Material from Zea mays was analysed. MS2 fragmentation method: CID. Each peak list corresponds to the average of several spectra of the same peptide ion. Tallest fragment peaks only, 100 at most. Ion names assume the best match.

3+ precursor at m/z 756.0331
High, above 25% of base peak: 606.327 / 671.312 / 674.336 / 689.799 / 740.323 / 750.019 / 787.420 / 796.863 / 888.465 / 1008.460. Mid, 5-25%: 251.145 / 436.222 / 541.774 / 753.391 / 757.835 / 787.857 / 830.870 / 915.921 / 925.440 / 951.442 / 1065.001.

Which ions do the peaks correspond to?
251.145 = b2 | 436.222 = b4 | 541.774 = y10 2+ | 606.327 = b6 | 671.312 = y13 2+ | 674.336 = y6 | 689.799 = b14 2+ | 740.323 = b15 2+ | 750.019 = parent-H2O 3+ | 753.391 = b7 | 787.420 = y7 | 787.857 = b16-H2O 2+ | 796.863 = b16 2+ | 830.870 = y16 2+ | 888.465 = y8 | 915.921 = y18 2+ | 925.440 = b9 | 951.442 = y19 2+ | 1008.460 = y20 2+ | 1065.001 = y21 2+

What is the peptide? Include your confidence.
HLNAGIFGN[Deamidated]GSDGHTLPSEVSR (prob. 99%)

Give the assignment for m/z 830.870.
The peak at m/z 830.870 is y16 2+: the last 16 residues (FGNGSDGHTLPSEVSR), charge 2+.

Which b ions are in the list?
b2, b4, b6, b7, b9, b14, b15 and b16.

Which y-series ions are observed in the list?
y6, y7, y8, y10, y13, y16, y18, y19, y20 and y21.